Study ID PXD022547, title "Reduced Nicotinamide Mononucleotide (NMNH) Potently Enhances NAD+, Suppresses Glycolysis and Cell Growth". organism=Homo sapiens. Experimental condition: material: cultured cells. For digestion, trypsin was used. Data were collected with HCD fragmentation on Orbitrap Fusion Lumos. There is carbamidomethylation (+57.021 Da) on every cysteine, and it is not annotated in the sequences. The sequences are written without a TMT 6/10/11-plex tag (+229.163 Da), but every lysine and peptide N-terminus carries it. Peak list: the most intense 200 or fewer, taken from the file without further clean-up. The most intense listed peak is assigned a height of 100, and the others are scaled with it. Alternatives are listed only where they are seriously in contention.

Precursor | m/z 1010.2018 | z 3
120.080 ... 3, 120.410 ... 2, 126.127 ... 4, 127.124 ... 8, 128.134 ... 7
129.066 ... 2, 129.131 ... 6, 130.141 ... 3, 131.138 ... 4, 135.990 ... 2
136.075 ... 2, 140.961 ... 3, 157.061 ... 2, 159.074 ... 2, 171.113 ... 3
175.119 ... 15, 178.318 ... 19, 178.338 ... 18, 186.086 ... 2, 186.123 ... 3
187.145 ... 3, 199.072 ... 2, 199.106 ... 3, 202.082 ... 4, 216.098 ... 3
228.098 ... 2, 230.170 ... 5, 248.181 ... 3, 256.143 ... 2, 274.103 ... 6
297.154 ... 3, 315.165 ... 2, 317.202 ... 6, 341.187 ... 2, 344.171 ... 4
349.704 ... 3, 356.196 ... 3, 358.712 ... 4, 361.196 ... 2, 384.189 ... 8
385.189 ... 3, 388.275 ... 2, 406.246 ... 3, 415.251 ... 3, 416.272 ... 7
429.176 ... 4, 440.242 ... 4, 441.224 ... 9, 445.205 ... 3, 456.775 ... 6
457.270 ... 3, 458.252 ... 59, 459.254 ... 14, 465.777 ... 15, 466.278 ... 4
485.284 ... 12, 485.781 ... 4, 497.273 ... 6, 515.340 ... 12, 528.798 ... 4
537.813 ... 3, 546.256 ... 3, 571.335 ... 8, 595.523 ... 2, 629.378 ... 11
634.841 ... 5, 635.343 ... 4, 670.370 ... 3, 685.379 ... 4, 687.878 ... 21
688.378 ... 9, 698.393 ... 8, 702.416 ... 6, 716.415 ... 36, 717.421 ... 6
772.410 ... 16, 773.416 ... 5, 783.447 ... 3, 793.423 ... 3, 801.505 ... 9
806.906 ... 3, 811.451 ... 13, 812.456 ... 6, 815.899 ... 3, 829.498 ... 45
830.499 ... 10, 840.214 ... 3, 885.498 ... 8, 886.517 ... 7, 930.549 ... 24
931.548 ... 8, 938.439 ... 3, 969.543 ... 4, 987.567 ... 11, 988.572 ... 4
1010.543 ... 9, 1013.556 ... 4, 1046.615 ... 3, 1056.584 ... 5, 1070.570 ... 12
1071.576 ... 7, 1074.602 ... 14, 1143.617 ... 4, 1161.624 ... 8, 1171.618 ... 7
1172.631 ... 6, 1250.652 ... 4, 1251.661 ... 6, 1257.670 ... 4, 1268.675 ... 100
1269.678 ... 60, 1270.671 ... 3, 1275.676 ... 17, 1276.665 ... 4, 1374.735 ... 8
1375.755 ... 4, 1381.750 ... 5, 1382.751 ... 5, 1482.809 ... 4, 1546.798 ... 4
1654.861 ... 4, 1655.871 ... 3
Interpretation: SVVNSITGSSNVGDTLPTGQLSNIPWR (99%)
Elemental formula: C128[13C]4H215N36[15N]O44 | Calculated mass: 3027.5828 Da | Precursor error: +0.2 ppm | Share of listed intensity explained: 74% | Protein's organism: Homo sapiens | Neutral mass: 3027.584 Da
Peak assignments: 126.127 reporter, 127.124 reporter, 128.134 reporter, 129.131 reporter, 130.141 reporter, 131.138 reporter, 171.113 internal PT-CO, 175.119 y1, 186.086 internal GQ, 199.106 internal PT, 202.082 internal NS, 230.170 tag ion, 274.103 internal GDT, 297.154 internal NSI-H2O, 315.165 internal NSI, 317.202 b1, 344.171 y2-NH3, 361.196 y2, 384.189 internal PTGQ, 385.189 internal PTGQ iso1, 388.275 a2, 416.272 b2, 440.242 y3-H2O, 441.224 y3-NH3, 458.252 y3, 459.254 y3 iso1, 497.273 internal PTGQL, 515.340 b3, 571.335 y4, 629.378 b4, 634.841 y11^2, 635.343 y11^2 iso1, 685.379 y5, 698.393 b5-H2O, 716.415 b5, 717.421 b5 iso1, 772.410 y6, 773.416 y6 iso1, 801.505 a6, 829.498 b6, 830.499 b6 iso1, 885.498 y7, 930.549 b7, 931.548 b7 iso1, 969.543 b8-H2O, 987.567 b8, 988.572 b8 iso1, 1013.556 y8, 1056.584 b9-H2O, 1070.570 y9, 1071.576 y9 iso1, 1074.602 b9, 1143.617 b10-H2O, 1161.624 b10, 1171.618 y10, 1172.631 y10 iso1, 1250.652 y11-H2O, 1251.661 y11-NH3, 1257.670 b11-H2O, 1268.675 y11, 1269.678 y11 iso1, 1270.671 y11 iso2, 1275.676 b11, 1374.735 b12, 1381.750 y12, 1382.751 y12 iso1, 1482.809 y13, 1546.798 b14, 1654.861 y15, 1655.871 y15 iso1